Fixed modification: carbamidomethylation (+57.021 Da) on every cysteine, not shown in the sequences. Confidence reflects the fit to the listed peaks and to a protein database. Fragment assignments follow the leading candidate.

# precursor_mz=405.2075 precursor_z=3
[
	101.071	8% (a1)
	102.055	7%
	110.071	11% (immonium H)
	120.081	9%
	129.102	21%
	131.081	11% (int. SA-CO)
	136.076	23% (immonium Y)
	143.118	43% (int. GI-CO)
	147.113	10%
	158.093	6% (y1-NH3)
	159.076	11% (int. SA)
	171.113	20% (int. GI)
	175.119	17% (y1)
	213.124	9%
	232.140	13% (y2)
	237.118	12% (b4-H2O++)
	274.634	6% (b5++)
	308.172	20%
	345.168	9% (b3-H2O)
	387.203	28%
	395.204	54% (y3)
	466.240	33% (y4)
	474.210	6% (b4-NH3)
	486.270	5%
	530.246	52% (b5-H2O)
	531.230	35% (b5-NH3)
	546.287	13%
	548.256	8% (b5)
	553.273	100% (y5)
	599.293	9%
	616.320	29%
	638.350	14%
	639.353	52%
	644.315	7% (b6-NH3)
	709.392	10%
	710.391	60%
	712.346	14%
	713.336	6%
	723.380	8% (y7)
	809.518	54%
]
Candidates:
1. QPHQGISAYGR - 0.99
Modified residues: none | Chemical formula: C52H80N18O16 | Calculated mass: 1212.6000 Da | Error: +0.6 ppm | Explained intensity: 57% | Cleavages seen: 7 of 10 | Precursor neutral mass: 1212.601 Da

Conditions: Source organism: Nicotiana benthamiana. Sample details: material: leaf nuclear fractions and isolated Cajal bodies; extract: fluorescence-activated sorted nuclei and particles, crosslink reversed; method: label-free, Orbitrap Exploris 480, top20 HCD; pooled peak list. Proteolytic enzyme: trypsin. These are deconvoluted peaks, so an ion of higher charge, the precursor included, can appear at its 1+ m/z.